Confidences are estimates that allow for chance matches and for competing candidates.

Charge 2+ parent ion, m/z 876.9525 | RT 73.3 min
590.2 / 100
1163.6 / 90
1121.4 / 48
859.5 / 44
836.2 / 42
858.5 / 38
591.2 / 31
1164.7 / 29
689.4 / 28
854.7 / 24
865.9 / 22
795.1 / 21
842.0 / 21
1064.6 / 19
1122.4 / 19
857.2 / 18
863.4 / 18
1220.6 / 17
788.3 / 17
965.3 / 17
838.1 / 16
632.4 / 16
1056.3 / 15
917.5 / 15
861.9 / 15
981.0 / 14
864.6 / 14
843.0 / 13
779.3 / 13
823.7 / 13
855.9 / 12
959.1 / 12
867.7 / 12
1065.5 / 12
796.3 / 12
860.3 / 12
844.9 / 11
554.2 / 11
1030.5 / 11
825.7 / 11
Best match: SGFQIVGFEVVPC[Carbamidomethyl]SVK
Confidence in the match: 90%
Modified residues: carbamidomethylation on C13
Calculated mass: 1751.8916 Da
Cleavages seen: 5 of 15
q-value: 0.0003
Stretches of unproven order: S1-I5, G7-F8, P12-K16
Peak identities: y5 (590.2), b11 (1163.6), y10 (1121.4), b8 (836.2), y5 13C (591.2), b11 13C (1164.7), y6 or b7 (689.4), y9 or b10 (1064.6), y10 13C (1122.4), y11 (1220.6), y7 (788.3), b9 (965.3), b6 (632.4), y8 (917.5)

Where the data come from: For digestion, trypsin was used. Frag. method: CID. Fragments were measured at unit resolution, so match them within 0.5 m/z.